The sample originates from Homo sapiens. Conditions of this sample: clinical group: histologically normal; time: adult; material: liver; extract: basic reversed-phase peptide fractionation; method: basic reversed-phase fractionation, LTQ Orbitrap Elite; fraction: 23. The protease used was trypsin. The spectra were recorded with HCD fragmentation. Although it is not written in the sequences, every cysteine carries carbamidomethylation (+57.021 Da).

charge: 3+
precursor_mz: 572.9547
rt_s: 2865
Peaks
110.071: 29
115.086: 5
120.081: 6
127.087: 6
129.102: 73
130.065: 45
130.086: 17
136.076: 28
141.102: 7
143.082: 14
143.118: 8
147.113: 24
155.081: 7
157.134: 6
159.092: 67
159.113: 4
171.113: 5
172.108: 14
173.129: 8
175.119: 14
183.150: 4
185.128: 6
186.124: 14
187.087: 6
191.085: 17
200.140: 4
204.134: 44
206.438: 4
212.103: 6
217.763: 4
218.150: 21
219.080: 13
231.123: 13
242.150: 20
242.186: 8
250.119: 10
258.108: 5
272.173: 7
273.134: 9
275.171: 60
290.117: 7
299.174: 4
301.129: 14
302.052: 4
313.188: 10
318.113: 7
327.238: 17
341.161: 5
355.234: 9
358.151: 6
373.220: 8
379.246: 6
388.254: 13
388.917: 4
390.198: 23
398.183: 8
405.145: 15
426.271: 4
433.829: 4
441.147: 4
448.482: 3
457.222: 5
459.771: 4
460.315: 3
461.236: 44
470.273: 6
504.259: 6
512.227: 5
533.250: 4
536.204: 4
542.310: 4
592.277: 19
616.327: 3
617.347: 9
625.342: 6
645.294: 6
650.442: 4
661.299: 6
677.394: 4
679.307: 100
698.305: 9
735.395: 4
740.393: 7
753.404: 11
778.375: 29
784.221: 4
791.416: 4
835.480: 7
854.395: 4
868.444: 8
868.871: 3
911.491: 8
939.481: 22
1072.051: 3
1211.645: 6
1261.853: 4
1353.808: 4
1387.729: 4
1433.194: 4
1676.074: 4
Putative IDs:
  LKHYGPGWVSMAN(deam)AGK (confidence 0.99)
PTMs: deamidation on N13; Formula: C78H117N21O21S; Calculated monoisotopic mass: 1715.8454 Da; Protein match: Peptidyl-prolyl cis-trans isomerase B (PPIB, P23284); Taxon: Homo sapiens; Observed mass: 1715.842 Da
Matched peaks: H immonium 110.071, int GP-CO 127.087, y1-H2O 129.102, y1-NH3 130.086, Y immonium 136.076, y1 147.113, int GP 155.081, W immonium 159.092, y2-H2O 186.124, y4-NH3²⁺ 187.087, int SM-CO 191.085, y2 204.134, int GPG 212.103, int SM 219.080, y5²⁺ 231.123, b2 242.186, int AN(deam)A 258.108, int HY-CO 273.134, y3 275.171, int SMA 290.117, int HY 301.129, int MAN(deam) 318.113, int PGW 341.161, int HYG 358.151, b3 379.246, y4 390.198, int GPGW 398.183, int SMAN(deam) 405.145, y5 461.236, b4 542.310, y6 592.277, y7-H2O 661.299, y7 679.307, b7-H2O 735.395, b7 753.404, y8 778.375, a8 911.491, b8 939.481